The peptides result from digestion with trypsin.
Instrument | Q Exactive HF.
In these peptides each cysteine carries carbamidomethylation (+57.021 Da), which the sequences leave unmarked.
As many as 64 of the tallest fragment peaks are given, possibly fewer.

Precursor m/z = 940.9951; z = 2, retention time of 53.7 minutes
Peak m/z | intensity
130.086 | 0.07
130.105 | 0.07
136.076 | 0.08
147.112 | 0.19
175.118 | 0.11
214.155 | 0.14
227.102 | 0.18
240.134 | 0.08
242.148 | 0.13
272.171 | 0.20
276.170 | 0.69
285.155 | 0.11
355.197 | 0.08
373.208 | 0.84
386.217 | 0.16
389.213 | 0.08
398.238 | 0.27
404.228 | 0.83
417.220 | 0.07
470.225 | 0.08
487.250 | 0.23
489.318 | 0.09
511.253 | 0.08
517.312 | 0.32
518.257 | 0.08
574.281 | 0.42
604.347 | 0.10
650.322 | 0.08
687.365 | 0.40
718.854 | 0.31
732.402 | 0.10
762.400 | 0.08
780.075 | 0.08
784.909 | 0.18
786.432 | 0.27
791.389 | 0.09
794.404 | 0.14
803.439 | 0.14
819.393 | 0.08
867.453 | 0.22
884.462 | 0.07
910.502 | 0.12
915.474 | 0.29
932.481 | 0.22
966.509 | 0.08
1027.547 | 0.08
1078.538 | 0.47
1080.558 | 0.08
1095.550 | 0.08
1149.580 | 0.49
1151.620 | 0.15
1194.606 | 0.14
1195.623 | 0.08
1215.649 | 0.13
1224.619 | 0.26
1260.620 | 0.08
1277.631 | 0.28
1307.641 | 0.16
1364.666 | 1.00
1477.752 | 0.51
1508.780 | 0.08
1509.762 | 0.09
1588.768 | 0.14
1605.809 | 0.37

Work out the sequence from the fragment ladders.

For the precursor at m/z 940.9951 in charge state 2+, the neutral mass is 1879.976 Da.

y ions: C-terminus first, starting mass water plus a proton (19.018):
y1 147.112: +128.094 = K
y3 373.208: +226.096 = a mass that would fit E + P
y4 487.250: +114.042 = N
y5 574.281: +87.031 = S
y6 687.365: +113.084 = L/I
y7 786.432: +99.067 = V
y8 915.474: +129.042 = E
y9 1078.538: +163.064 = Y
y10 1149.580: +71.042 = A
y11 1277.631: +128.051 = Q
y12 1364.666: +87.035 = S
y13 1477.752: +113.086 = L/I
The whole peptide (MH+) lies 403.23 above the last y ion, matching a gap, not read here

b ladder from the N-terminus, baseline proton = 1.007:
b2 276.170: +275.163 = a mass that would fit F + K
b3 404.228: +128.058 = Q
b4 517.312: +113.084 = L/I
b5 604.347: +87.035 = S
b6 732.402: +128.055 = Q
b7 803.439: +71.037 = A
b8 966.509: +163.070 = Y
b9 1095.550: +129.041 = E
b10 1194.606: +99.056 = V
b 1508.780: +314.174 = a mass that would fit K + W
MH+ minus water minus the last b ion: 354.19 = a gap, not read here

That gives [275.163 Da]QLSQAYEVLSN[226.096 Da]K; these steps do not settle the rest. Read L as L or I.

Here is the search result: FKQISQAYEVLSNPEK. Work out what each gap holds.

275.163 = FK (calculated 275.163)
226.096 = PE (calculated 226.095)
The peptide's calculated mass is 1879.968 Da.

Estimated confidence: 99%
Peaks accounted for: 147.112 is y1, 373.208 is y3, 487.250 is y4, 574.281 is y5, 687.365 is y6, 786.432 is y7, 915.474 is y8, 1078.538 is y9, 1149.580 is y10, 1277.631 is y11, 1364.666 is y12, 1477.752 is y13, 867.453 is y15^2, 276.170 is b2, 404.228 is b3, 517.312 is b4, 604.347 is b5, 732.402 is b6, 803.439 is b7, 966.509 is b8, 1095.550 is b9, 1194.606 is b10, 1508.780 is b13, 1605.809 is b14, 130.086 is y1-17, 355.197 is y3-18, 470.225 is y4-17, 1588.768 is y14-17, 386.217 is b3-18, 794.404 is b14-18^2, 489.318 is a4, 932.481 is prec-17^2, 214.155 is int QI-28, 227.102 is int PE, 242.148 is int QI, 136.076 is imm(Y)